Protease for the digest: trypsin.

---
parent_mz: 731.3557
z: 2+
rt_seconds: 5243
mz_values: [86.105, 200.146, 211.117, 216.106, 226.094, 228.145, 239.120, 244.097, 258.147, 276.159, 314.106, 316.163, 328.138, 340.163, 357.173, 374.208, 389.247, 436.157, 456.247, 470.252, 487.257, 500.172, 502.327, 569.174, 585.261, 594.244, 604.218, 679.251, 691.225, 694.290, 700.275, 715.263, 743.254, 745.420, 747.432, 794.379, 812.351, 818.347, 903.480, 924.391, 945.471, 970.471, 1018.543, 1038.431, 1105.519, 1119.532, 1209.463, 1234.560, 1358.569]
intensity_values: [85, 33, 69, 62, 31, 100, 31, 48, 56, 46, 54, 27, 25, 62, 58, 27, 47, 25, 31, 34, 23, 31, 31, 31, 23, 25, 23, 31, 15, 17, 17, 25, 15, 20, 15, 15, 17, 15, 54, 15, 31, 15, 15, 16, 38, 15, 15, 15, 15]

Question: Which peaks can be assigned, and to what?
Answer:
m/z 276.159: y2 +EK
m/z 389.247: y3 +L
m/z 502.327: y4 +L
m/z 745.420: y6 +NE
m/z 903.480: y8 +GT
m/z 1105.519: y10 +SD
m/z 1234.560: y11 +E
m/z 357.173: b3 +LNE
m/z 258.147: y2-H2O
m/z 700.275: b7-NH3

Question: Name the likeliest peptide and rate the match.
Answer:
  LNESDGTNELLEK (0.99)

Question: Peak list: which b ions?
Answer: b3.

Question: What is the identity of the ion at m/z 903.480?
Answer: Ion: y8. m/z: 903.480. Corresponds to the last 8 residues (GTNELLEK), charge 1+.

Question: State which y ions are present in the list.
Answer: y2, y3, y4, y6, y8, y10 and y11.

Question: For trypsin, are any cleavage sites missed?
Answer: No, none.